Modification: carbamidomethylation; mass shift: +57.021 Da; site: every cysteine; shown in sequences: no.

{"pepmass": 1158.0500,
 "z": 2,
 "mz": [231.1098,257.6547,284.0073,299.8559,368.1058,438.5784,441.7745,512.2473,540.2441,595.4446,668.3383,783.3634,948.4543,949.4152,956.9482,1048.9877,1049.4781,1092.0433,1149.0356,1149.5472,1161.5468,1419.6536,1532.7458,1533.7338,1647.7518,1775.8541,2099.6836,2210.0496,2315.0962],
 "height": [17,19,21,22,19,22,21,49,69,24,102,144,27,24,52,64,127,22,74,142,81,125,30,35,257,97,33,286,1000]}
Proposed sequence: SIDSHKDIEEAAREMQAANIS
Estimated probability: 90%
Lower-ranked matches: n/a
Chemical formula: C94H155N29O37S | Calculated monoisotopic mass: 2314.0859 Da | Intensity explained: 91% | Cleavages seen: 8 of 20 | Source protein: Putative nucleotidyl transferase (NVIE_004920, A0A060HN88)
Identified fragments: 1161.5468 is y(11); 1419.6536 is y(13); 1532.7458 is y(14); 1647.7518 is y(15); 1775.8541 is y(16); 956.9482 is y(17)(2+); 540.2441 is b(5); 668.3383 is b(6); 783.3634 is b(7); 1048.9877 is b(19)(2+); 2210.0496 is b(20); 948.4543 is y(17)-17(2+); 1049.4781 is y(19)-17(2+); 512.2473 is a(5); 1149.0356 is precursor-18(2+); 1149.5472 is precursor-17(2+); 2315.0962 is precursor

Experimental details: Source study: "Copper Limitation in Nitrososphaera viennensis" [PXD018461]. The analysed material came from Nitrososphaera viennensis EN76. Sample details: strain: EN76; material: cells; treatment: copper limitation (TETA chelator); time: 13 days; extract: TRIzol protein extract. Proteolytic enzyme: trypsin. MS/MS acquired on Q Exactive Plus. These are deconvoluted peaks, so an ion of higher charge, the precursor included, can appear at its 1+ m/z.